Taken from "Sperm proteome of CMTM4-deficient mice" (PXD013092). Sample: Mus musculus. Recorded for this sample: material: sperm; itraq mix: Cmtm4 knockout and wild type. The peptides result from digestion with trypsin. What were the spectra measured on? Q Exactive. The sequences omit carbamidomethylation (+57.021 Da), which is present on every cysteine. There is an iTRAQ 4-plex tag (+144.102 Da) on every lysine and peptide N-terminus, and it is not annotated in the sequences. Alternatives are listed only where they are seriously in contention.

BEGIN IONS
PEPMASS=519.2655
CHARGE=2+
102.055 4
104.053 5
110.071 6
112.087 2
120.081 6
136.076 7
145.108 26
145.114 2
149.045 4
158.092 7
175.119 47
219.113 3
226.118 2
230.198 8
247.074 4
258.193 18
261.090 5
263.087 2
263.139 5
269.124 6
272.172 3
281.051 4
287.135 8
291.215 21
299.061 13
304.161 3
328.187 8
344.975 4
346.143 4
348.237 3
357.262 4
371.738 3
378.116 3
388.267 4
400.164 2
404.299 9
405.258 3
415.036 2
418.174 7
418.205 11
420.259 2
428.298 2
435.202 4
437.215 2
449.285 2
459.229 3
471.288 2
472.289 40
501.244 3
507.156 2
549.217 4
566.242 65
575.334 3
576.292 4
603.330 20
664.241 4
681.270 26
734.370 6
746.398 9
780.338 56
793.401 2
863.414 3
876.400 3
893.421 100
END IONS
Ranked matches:
  LVDMMER (prob. 0.99)
Modifications: only the fixed ones
Calculated mass: 1036.5167 Da
Precursor mass error: -0.3 ppm
Share of listed intensity explained: 60%
Cleavages seen: 6 of 6
Observed mass: 1036.516 Da
Order not shown by the fragments: none
Fragment ions: 102.055 imm E | 104.053 imm M | 112.087 imm R-17 | 145.108 intact tag | 158.092 y1-17 | 175.119 y1 | 230.198 a1 | 247.074 int DM | 258.193 b1 | 261.090 int ME | 263.087 int MM | 287.135 y2-17 | 304.161 y2 | 346.143 int VDM | 357.262 b2 | 378.116 int DMM | 418.174 y3-17 | 435.202 y3 | 472.289 b3 | 507.156 int DMME | 549.217 y4-17 | 566.242 y4 | 575.334 a4 | 603.330 b4 | 664.241 y5-17 | 681.270 y5 | 734.370 b5 | 780.338 y6 | 863.414 b6